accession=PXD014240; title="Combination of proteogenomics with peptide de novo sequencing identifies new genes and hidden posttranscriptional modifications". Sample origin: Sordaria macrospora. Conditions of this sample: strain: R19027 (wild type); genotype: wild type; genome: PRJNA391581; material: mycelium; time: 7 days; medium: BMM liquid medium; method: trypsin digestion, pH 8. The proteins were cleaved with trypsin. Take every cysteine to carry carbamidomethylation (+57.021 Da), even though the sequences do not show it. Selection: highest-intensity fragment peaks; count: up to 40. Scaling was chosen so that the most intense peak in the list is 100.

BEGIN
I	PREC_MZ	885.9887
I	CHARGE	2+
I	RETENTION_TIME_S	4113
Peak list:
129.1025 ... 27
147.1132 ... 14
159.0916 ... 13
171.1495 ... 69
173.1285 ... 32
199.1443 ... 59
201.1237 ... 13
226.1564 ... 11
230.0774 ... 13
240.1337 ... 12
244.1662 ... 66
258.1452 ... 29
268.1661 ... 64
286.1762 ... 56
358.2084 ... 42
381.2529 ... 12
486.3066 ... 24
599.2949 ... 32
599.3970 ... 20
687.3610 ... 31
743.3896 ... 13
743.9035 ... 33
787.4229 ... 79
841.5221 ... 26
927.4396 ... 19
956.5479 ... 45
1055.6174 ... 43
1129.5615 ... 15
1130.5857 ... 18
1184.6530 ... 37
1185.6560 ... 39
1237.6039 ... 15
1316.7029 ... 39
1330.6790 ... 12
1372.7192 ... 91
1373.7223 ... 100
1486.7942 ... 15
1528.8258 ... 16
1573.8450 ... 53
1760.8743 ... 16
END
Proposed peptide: VVSIGMEVDELLKNPK (confidence 0.99)
Modifications: none | Elemental formula: C78H135N19O25S | Calculated mass: 1769.9597 Da | Mass error: +1.8 ppm | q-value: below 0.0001 | Protein: Alanine--tRNA ligase (ALA1, A0A8S8ZG11) | Position in protein: 834-849 | Neutral mass: 1769.963 Da
Interpreted peaks: y1 +K at 147.1132 | y2 +P at 244.1662 | y3 +N at 358.2084 | y4 +K at 486.3066 | y5 +L at 599.3970 | y7 +EL at 841.5221 | y8 +D at 956.5479 | y9 +V at 1055.6174 | y10 +E at 1184.6530 | y12 +GM at 1372.7192 | b2 +VV at 199.1443 | b3 +S at 286.1762 | y1-H2O at 129.1025 | y2-H2O at 226.1564 | b3-H2O at 268.1661 | b4-H2O at 381.2529 | a2 at 171.1495 | internal SI-CO at 173.1285 | internal SI at 201.1237 | internal SIG-H2O at 240.1337 | internal SIG at 258.1452 | y10 isotope at 1185.6560 | y12 isotope at 1373.7223